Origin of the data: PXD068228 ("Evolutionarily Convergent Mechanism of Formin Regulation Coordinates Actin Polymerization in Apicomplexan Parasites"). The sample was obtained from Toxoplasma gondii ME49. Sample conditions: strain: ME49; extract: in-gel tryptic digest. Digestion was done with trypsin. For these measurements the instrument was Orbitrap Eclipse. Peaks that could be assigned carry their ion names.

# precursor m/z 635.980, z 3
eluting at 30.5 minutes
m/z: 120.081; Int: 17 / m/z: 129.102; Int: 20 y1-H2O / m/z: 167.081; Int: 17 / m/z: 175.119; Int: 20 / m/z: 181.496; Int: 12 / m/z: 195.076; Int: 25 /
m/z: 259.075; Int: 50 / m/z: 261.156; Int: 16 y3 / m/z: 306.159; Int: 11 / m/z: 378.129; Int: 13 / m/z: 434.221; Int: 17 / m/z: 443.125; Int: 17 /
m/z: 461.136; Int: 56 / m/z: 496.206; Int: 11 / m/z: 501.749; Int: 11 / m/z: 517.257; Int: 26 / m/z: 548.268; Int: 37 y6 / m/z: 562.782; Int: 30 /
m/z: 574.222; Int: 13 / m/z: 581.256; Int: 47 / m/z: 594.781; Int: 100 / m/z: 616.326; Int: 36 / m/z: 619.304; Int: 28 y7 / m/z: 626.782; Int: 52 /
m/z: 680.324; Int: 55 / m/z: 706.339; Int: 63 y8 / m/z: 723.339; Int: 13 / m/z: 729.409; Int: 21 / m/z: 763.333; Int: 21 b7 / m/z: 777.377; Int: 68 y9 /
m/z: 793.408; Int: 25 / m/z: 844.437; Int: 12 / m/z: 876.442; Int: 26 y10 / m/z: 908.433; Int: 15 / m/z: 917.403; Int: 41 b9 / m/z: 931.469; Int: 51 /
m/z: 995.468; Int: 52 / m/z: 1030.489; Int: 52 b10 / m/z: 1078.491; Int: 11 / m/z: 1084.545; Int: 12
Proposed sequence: MKEATSDPGLVASAGTEGGK, good
Mods: none | Bonds covered: 8 of 19 | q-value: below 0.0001 | Protein match: rRNA pseudouridine synthase (TGME49_214210, A0A125YRK1) | Neutral mass: 1904.918 Da
Probably co-isolated: QM[Oxidation]SDIVM[Oxidation]QMR/2 at m/z 635.78, with y1 (175.119) | y2 (306.159) | y3 (434.221) | y4 (581.256) | y5 (680.324) | y6 (793.408) | y7 (908.433) | y8 (995.468)